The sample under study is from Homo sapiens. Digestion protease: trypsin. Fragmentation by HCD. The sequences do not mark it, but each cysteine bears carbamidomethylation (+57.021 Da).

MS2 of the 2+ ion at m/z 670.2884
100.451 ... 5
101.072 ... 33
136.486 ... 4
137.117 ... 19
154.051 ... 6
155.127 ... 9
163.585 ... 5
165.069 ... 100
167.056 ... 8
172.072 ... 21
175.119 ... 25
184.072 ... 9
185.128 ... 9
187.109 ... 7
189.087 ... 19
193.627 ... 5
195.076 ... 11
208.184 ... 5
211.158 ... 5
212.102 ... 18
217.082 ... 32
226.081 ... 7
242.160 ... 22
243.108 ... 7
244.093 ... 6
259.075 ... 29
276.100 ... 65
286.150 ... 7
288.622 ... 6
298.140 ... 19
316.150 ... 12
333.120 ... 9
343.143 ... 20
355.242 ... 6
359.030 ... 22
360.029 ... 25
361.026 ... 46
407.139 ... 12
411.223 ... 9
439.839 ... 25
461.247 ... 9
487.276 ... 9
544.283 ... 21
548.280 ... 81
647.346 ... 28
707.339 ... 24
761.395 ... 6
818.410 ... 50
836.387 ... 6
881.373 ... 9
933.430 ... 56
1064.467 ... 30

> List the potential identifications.
M[+15.9949]QMDGNVSGTQR
How sure: almost certain, 99%

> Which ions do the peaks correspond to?
m/z 101.072: immonium Q
m/z 175.119: y1
m/z 212.102: b2-64
m/z 259.075: b2-17
m/z 276.100: b2
m/z 286.150: y2-17
m/z 343.143: b3-64
m/z 407.139: b3
m/z 461.247: y4
m/z 548.280: y5
m/z 647.346: y6
m/z 761.395: y7
m/z 818.410: y8
m/z 933.430: y9
m/z 1064.467: y10

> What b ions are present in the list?
b2 and b3.